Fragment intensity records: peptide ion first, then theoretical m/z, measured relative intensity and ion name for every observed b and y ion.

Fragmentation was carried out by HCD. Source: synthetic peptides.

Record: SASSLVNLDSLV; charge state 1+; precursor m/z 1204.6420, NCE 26
[
246.11 Th / 40 b3
446.22 Th / 440 b5
545.29 Th / 600 b6
659.34 Th / 440 b7
660.36 Th / 430 y6
759.42 Th / 170 y7
772.42 Th / 1000 b8
887.45 Th / 620 b9
974.48 Th / 500 b10
1087.56 Th / 500 b11
]

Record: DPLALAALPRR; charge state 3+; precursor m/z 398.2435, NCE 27
[
175.12 Th / 80 y1
213.09 Th / 130 b2
271.18 Th / 10 y4++
306.70 Th / 30 y5++
326.17 Th / 60 b3
342.22 Th / 170 y6++
397.21 Th / 30 b4
398.76 Th / 470 y7++
428.27 Th / 80 y3
434.28 Th / 1000 y8++
490.82 Th / 670 y9++
539.35 Th / 30 y10++
541.36 Th / 20 y4
612.39 Th / 30 y5
683.43 Th / 40 y6
]

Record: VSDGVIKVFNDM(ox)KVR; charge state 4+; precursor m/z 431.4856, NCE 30
[
175.12 Th / 656 y1
187.11 Th / 156 b2
274.19 Th / 156 y2
275.16 Th / 344 y4++
332.68 Th / 62 y5++
359.16 Th / 156 b4
399.74 Th / 219 b8++
402.28 Th / 94 y3
422.57 Th / 62 y10+++
455.60 Th / 62 y11+++
463.23 Th / 125 y7++
473.27 Th / 62 b9++
474.60 Th / 250 y12+++
512.77 Th / 188 y8++
512.94 Th / 688 y13+++
541.96 Th / 1000 y14+++
549.32 Th / 125 y4
576.81 Th / 438 y9++
633.36 Th / 688 y10++
664.34 Th / 94 y5
682.89 Th / 125 y11++
711.40 Th / 344 y12++
768.91 Th / 250 y13++
778.39 Th / 62 y6
925.46 Th / 125 y7
1024.52 Th / 94 y8
]

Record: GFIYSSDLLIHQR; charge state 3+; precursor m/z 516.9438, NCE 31
[
175.12 Th / 130 y1
205.10 Th / 350 b2
303.18 Th / 180 y2
318.18 Th / 120 b3
390.25 Th / 60 y6++
440.24 Th / 580 y3
447.76 Th / 60 y7++
491.28 Th / 270 y8++
534.79 Th / 760 y9++
553.32 Th / 560 y4
616.33 Th / 1000 y10++
666.40 Th / 450 y5
672.87 Th / 240 y11++
779.49 Th / 250 y6
894.52 Th / 170 y7
981.55 Th / 270 y8
1068.58 Th / 330 y9
]

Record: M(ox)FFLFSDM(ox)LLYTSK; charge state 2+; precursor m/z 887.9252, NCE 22
[
147.11 Th / 30 y1
234.14 Th / 180 y2
295.11 Th / 780 b2
335.19 Th / 450 y3
442.18 Th / 1000 b3
498.26 Th / 510 y4
555.26 Th / 510 b4
610.80 Th / 30 y10++
611.34 Th / 110 y5
667.34 Th / 10 y11++
702.33 Th / 350 b5
724.42 Th / 50 y6
740.87 Th / 90 y12++
789.36 Th / 60 b6
871.46 Th / 70 y7
904.39 Th / 40 b7
986.49 Th / 150 y8
1051.43 Th / 20 b8
1073.52 Th / 770 y9
1164.51 Th / 70 b9
1220.59 Th / 970 y10
1277.59 Th / 180 b10
1333.67 Th / 560 y11
1440.66 Th / 100 b11
1480.74 Th / 290 y12
1541.71 Th / 20 b12
]

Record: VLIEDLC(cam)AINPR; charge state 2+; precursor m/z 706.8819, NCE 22
[
175.12 Th / 20 y1
213.16 Th / 640 b2
272.17 Th / 840 y2
326.24 Th / 230 b3
386.21 Th / 1000 y3
455.29 Th / 160 b4
499.30 Th / 240 y4
544.26 Th / 20 y9++
570.34 Th / 490 y5
600.81 Th / 780 y10++
657.35 Th / 160 y11++
683.40 Th / 230 b6
730.37 Th / 750 y6
843.45 Th / 340 y7
914.47 Th / 280 b8
958.48 Th / 530 y8
1027.55 Th / 460 b9
1087.52 Th / 840 y9
1141.59 Th / 330 b10
1200.60 Th / 640 y10
]

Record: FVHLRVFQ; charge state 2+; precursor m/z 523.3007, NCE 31
[
147.08 Th / 110 y1
247.14 Th / 440 b2
294.14 Th / 50 y2
327.20 Th / 70 b5++
376.73 Th / 30 b6++
384.20 Th / 130 b3
400.23 Th / 1000 y6++
449.77 Th / 100 y7++
450.27 Th / 90 b7++
549.31 Th / 90 y4
653.39 Th / 50 b5
662.40 Th / 250 y5
799.46 Th / 400 y6
899.53 Th / 50 b7
]

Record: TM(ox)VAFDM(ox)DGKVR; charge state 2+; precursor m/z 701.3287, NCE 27
[
175.12 Th / 100 y1
249.09 Th / 1000 b2
348.16 Th / 600 b3
419.20 Th / 400 b4
459.30 Th / 200 y4
527.75 Th / 100 y9++
577.29 Th / 400 y10++
650.80 Th / 100 y11++
721.37 Th / 300 y6
836.39 Th / 400 y7
983.46 Th / 700 y8
1054.50 Th / 800 y9
1153.57 Th / 700 y10
]

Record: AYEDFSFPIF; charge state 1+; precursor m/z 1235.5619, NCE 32
[
166.09 Th / 60 y1
235.11 Th / 1000 b2
279.17 Th / 310 y2
376.22 Th / 890 y3
479.18 Th / 530 b4
523.29 Th / 280 y4
626.25 Th / 110 b5
713.28 Th / 110 b6
]

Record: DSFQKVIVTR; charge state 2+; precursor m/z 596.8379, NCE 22
[
175.12 Th / 80 y1
276.17 Th / 80 y2
350.13 Th / 90 b3
375.24 Th / 140 y3
422.27 Th / 110 y7++
478.19 Th / 120 b4
488.32 Th / 270 y4
495.81 Th / 310 y8++
539.32 Th / 1000 y9++
587.39 Th / 510 y5
606.29 Th / 70 b5
705.36 Th / 140 b6
715.48 Th / 340 y6
818.44 Th / 100 b7
843.54 Th / 160 y7
917.51 Th / 60 b8
1018.56 Th / 30 b9
]

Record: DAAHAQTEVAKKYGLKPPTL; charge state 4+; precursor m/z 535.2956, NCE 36
[
132.10 Th / 390 y1
187.07 Th / 370 b2
233.15 Th / 100 y2
258.11 Th / 30 b3
297.64 Th / 80 b6++
330.20 Th / 110 y3
348.16 Th / 80 b7++
395.17 Th / 230 b4
405.92 Th / 20 y11+++
412.68 Th / 60 b8++
427.26 Th / 1000 y4
438.94 Th / 80 y12+++
466.20 Th / 170 b5
508.81 Th / 130 y9++
515.64 Th / 20 y14+++
555.35 Th / 110 y5
571.31 Th / 30 b16+++
572.86 Th / 130 y10++
582.00 Th / 20 y16+++
594.26 Th / 210 b6
603.66 Th / 60 b17+++
608.38 Th / 290 y11++
625.83 Th / 30 b12++
627.69 Th / 130 y17+++
636.01 Th / 30 b18+++
651.37 Th / 150 y18+++
657.91 Th / 310 y12++
668.43 Th / 20 y6
669.69 Th / 100 b19+++
675.05 Th / 30 y19+++
695.31 Th / 130 b7
722.43 Th / 90 y13++
725.46 Th / 100 y7
772.96 Th / 60 y14++
792.41 Th / 30 b15++
824.35 Th / 110 b8
836.99 Th / 10 y15++
856.46 Th / 30 b16++
872.50 Th / 60 y16++
888.52 Th / 130 y8
923.42 Th / 20 b9
1016.61 Th / 60 y9
]

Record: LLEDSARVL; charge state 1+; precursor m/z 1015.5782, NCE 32
[
227.18 Th / 60 b2
356.22 Th / 40 b3
387.27 Th / 40 y3
458.31 Th / 50 y4
471.24 Th / 80 b4
545.34 Th / 1000 y5
558.28 Th / 40 b5
629.31 Th / 30 b6
660.37 Th / 260 y6
785.42 Th / 340 b7
884.48 Th / 110 b8
902.49 Th / 440 y8
]

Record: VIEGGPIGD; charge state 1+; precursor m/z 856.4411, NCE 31
[
213.16 Th / 170 b2
304.15 Th / 80 y3
342.20 Th / 30 b3
399.22 Th / 30 b4
401.20 Th / 1000 y4
456.25 Th / 140 b5
458.22 Th / 270 y5
515.25 Th / 110 y6
553.30 Th / 180 b6
644.29 Th / 120 y7
666.38 Th / 70 b7
723.40 Th / 30 b8
757.37 Th / 30 y8
]

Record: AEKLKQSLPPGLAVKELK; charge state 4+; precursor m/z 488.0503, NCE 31
[
147.11 Th / 70 y1
201.09 Th / 80 b2
260.20 Th / 130 y2
308.71 Th / 20 y5++
329.18 Th / 20 b3
344.22 Th / 40 y6++
349.71 Th / 30 b6++
351.22 Th / 150 y10+++
389.24 Th / 50 y3
393.23 Th / 20 b7++
400.77 Th / 20 y7++
429.28 Th / 10 y8++
442.27 Th / 60 b4
449.77 Th / 60 b8++
477.80 Th / 290 y9++
498.30 Th / 30 b9++
503.31 Th / 10 y14+++
517.33 Th / 130 y4
526.33 Th / 1000 y10++
541.01 Th / 30 y15+++
570.36 Th / 50 b5
575.33 Th / 110 b11++
582.87 Th / 20 y11++
583.70 Th / 60 y16+++
616.40 Th / 60 y5
631.88 Th / 40 b12++
667.40 Th / 40 b13++
687.44 Th / 90 y6
785.45 Th / 30 b7
857.55 Th / 60 y8
898.54 Th / 50 b8
954.60 Th / 100 y9
1051.65 Th / 30 y10
]